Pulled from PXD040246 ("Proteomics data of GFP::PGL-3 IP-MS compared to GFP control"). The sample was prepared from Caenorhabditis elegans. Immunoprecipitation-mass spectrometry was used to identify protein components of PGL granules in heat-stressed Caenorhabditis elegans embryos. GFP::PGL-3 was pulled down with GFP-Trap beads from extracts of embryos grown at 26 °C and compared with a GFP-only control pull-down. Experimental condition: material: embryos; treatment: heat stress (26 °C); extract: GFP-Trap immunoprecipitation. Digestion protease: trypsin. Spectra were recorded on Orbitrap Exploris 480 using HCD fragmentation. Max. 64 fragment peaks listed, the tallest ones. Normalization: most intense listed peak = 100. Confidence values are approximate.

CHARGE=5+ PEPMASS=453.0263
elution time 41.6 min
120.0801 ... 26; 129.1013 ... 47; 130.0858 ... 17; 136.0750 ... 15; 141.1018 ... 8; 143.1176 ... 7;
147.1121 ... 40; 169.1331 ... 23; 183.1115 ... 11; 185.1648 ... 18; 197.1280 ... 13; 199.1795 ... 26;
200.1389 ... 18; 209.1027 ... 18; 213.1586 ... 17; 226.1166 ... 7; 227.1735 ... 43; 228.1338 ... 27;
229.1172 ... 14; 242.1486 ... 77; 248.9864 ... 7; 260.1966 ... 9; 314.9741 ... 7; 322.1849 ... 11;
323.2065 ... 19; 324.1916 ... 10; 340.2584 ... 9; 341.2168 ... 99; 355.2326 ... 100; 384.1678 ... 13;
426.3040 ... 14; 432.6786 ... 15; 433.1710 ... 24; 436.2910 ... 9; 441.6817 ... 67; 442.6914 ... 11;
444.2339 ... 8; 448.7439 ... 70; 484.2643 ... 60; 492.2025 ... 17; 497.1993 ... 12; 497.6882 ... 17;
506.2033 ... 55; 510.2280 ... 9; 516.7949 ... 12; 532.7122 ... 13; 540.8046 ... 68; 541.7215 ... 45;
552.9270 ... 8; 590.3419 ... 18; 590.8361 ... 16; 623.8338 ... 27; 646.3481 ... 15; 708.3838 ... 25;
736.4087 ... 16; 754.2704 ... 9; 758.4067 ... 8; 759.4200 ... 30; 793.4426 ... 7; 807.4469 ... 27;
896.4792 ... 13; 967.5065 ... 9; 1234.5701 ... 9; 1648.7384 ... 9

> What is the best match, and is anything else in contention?
KDEHEQDEAVIAHLEEQLK
Confidence in the match: confident, 99%

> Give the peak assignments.
129.1013 = y1-H2O, 130.0858 = y1-NH3, 147.1121 = y1, 185.1648 = internal-VI-CO, 209.1027 = internal-AH, 213.1586 = internal-VI, 226.1166 = b2-H2O, 242.1486 = internal-QL, 260.1966 = y2, 322.1849 = internal-IAH, 355.2326 = internal-AVIA, 384.1678 = b6^2+, 432.6786 = b7-H2O^2+, 433.1710 = b7-NH3^2+, 441.6817 = b7^2+, 448.7439 = y7^2+, 484.2643 = y8^2+, 497.1993 = b8-H2O^2+, 497.6882 = b8-NH3^2+, 506.2033 = b8^2+, 510.2280 = b4, 532.7122 = b9-H2O^2+, 540.8046 = y9^2+, 541.7215 = b9^2+, 590.3419 = y10^2+, 759.4200 = y6, 896.4792 = y7, 967.5065 = y8

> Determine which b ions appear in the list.
b4, b6, b7, b8 and b9.